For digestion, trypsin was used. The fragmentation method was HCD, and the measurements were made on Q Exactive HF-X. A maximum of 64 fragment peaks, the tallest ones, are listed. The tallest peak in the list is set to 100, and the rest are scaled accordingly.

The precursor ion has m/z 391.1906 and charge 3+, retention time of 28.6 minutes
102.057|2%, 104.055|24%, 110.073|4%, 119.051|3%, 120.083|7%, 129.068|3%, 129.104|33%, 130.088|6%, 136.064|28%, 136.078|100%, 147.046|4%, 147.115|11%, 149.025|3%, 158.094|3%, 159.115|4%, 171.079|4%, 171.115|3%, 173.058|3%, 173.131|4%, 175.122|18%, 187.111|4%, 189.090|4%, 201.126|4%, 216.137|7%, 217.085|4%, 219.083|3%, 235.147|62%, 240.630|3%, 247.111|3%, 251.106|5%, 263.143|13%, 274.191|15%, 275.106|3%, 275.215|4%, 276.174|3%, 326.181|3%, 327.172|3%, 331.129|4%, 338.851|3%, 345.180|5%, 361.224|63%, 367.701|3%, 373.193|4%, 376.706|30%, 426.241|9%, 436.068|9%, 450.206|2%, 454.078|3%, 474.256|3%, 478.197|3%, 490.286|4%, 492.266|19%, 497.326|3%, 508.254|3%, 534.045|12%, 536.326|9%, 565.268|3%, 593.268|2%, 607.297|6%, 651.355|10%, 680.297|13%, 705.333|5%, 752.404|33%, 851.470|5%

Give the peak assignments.
175.122 y1
274.191 y2
361.224 y3
492.266 y4
607.297 y5
216.137 b2
345.180 b3
565.268 b5
680.297 b6
158.094 y1-NH3
474.256 y4-H2O
327.172 b3-H2O
159.115 int SV-CO
173.058 int GD
187.111 int SV
219.083 int MS
102.057 immonium E
104.055 immonium M
136.078 immonium Y

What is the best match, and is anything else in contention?
SKEYGDMSVR
Estimated probability: 99%

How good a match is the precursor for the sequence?
The m/z calculates to 391.1853, so the error is +13.7 ppm.

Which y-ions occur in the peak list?
y1, y2, y3, y4 and y5.

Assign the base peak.
You are looking at immonium Y at m/z 136.078, which corresponds to the immonium ion of tyrosine.